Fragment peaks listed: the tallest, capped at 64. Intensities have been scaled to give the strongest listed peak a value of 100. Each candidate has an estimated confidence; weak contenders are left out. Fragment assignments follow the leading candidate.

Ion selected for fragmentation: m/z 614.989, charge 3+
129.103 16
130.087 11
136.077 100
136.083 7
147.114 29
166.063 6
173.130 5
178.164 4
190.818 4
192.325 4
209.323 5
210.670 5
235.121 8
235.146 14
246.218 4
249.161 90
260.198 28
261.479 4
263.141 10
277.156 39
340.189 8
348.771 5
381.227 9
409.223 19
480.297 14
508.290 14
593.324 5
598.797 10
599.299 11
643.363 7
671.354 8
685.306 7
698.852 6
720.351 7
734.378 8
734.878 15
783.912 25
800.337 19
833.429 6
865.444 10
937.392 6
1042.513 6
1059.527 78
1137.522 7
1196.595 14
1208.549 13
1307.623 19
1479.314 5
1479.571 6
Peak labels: y1 +K at 147.114, y2 +I at 260.198, y6 at 720.351, y7 +L at 833.429, y9 +PE at 1059.527, y10 +H at 1196.595, y10++ at 598.797, y12++ +SI at 698.852, y13++ +A at 734.378, y14++ +V at 783.912, y15++ +Y at 865.444, b2 +IY at 277.156, b13++ at 734.878, y1-H2O at 129.103, y1-NH3 at 130.087, y9-NH3 at 1042.513, a2 at 249.161, internal HP at 235.121, internal YV-CO at 235.146, internal YV at 263.141, internal PEL at 340.189, internal ASIH at 409.223, internal PELTED at 685.306, imm. Y at 136.077, y10++ M+1 at 599.299
Proposed peptide: IYVASIHPELTEDDIK
Conf.: 0.99
Runners-up: nothing close
Modifications: none
Molecular formula: C83H131N19O28
Theoretical neutral mass: 1841.9411 Da
Share of listed intensity explained: 76%
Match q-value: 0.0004
Protein match: Poly(U)-binding-splicing factor half pint (LOC113503597, A0A7E5WL31)
Position in protein: 259-274
Taxon: Trichoplusia ni

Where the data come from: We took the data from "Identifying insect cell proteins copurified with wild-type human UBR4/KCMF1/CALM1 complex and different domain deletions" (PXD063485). The sample was taken from Trichoplusia ni. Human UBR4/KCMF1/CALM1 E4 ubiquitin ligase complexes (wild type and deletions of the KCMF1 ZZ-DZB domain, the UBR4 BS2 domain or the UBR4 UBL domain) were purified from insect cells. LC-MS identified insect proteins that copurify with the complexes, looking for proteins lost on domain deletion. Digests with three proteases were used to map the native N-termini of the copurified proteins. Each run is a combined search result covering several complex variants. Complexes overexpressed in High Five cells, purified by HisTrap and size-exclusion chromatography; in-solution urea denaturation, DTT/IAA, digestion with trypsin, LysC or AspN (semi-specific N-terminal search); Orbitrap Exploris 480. Sample details: strain: High Five cells; material: purified recombinant human UBR4/KCMF1/CALM1 complex with copurified insect proteins; extract: HisTrap affinity and size-exclusion purification. Peptides were generated by digestion with trypsin. Recorded with HCD fragmentation (instrument: Orbitrap Exploris 480).